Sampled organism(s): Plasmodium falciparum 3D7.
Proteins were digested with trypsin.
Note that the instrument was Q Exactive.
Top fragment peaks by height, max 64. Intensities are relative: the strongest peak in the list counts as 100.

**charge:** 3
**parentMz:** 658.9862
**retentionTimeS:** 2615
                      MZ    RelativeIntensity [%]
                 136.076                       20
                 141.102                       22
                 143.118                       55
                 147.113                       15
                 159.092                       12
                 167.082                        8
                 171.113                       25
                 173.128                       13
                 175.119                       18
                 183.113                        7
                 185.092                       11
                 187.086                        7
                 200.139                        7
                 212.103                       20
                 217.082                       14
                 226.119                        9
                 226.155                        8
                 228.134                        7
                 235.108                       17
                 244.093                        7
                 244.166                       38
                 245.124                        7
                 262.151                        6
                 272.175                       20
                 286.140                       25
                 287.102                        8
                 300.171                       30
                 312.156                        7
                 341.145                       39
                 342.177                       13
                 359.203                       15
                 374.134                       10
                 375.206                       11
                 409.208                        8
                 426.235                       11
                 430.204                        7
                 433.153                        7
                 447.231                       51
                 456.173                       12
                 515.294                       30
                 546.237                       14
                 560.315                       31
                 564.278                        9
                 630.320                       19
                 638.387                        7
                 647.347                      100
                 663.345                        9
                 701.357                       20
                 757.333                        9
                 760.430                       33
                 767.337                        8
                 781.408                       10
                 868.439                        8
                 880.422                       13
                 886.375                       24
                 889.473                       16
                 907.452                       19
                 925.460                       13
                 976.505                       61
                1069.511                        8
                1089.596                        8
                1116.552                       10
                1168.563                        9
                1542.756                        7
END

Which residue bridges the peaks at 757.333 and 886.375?
Spacing 129.042 -> glutamate (E), residue mass 129.043.

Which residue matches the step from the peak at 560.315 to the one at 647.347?
The residue mass of serine (S) is 87.032, which matches the gap of 87.032.

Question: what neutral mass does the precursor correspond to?
1973.937 Da, obtained as 3 × (m/z − 1.00728).

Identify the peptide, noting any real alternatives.
IWMDPNEISEISLANSR
Chance of being right: 90%

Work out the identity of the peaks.
159.092 -> imm W, 175.119 -> y1, 212.103 -> int(PN), 217.082 -> int(SE), 244.093 -> int(NE), 245.124 -> y2-NH3, 262.151 -> y2, 272.175 -> a2, 300.171 -> b2, 341.145 -> int(PNE), 430.204 -> y4-NH3, 433.153 -> int(WMD), 447.231 -> y4, 456.173 -> int(DPNE), 546.237 -> b4, 560.315 -> y5, 630.320 -> y6-NH3, 647.347 -> y6, 757.333 -> b6, 760.430 -> y7, 886.375 -> b7, 889.473 -> y8, 976.505 -> y9, 1089.596 -> y10
Probably mixed in: SPQLLVYAATNLADGVPSR (3+, m/z 658.02): 185.092 -> b2, 359.203 -> y3, 426.235 -> b4, 515.294 -> y5, 638.387 -> b6, 701.357 -> y7